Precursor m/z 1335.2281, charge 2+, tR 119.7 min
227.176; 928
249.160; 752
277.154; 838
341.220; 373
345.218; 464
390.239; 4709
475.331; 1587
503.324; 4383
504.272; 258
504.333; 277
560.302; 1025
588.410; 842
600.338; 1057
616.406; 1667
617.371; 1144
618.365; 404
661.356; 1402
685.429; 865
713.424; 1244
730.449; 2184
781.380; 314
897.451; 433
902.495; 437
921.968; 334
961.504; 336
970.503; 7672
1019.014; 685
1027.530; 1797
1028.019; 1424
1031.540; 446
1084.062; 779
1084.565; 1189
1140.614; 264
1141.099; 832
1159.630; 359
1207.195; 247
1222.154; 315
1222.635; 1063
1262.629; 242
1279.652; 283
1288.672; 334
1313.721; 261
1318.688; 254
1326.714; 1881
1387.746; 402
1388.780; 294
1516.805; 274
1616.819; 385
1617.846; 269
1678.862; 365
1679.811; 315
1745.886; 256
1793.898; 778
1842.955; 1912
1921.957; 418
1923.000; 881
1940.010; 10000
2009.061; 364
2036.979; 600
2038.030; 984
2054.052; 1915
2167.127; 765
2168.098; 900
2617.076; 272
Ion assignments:
560.302 y5
661.356 y6
902.495 y8
1031.540 y9
1159.630 y10
1288.672 y11
1387.746 y12
1616.819 y14
1745.886 y15
1842.955 y16
921.968 y16++
1940.010 y17
970.503 y17++
2054.052 y18
1027.530 y18++
1084.062 y19++
1140.614 y20++
1222.154 y21++
227.176 b2
390.239 b3
503.324 b4
616.406 b5
730.449 b6
2009.061 b17
2167.127 b19
1921.957 y17-H2O
1923.000 y17-NH3
961.504 y17-H2O++
2036.979 y18-NH3
1019.014 y18-NH3++
713.424 b6-NH3
475.331 a4
588.410 a5
1326.714 precursor-NH3++
249.160 int LY-CO
277.154 int LY
341.220 int ILN
1084.565 y19++ 13C
Call: LLYILNPPETQVEKEQITGQIDK, 0.99
Mods: none
Chemical formula: C120H197N29O39
Calculated mass: 2668.4323 Da
Share of listed intensity explained: 80%
From protein: E3 ubiquitin-protein ligase RBBP6 (RBBP6, Q7Z6E9)
Protein's organism: Homo sapiens
Observed mass: 2668.442 Da
Stretches of unproven order: T10-Q11, Q16-I17, Q20-K23

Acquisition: In terms of species, the sample is from Homo sapiens. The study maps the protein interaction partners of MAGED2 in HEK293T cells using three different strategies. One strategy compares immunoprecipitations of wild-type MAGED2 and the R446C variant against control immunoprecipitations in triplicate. The sample: strain: HEK293T; material: cells. enzyme=trypsin. MS2 fragmentation method: HCD.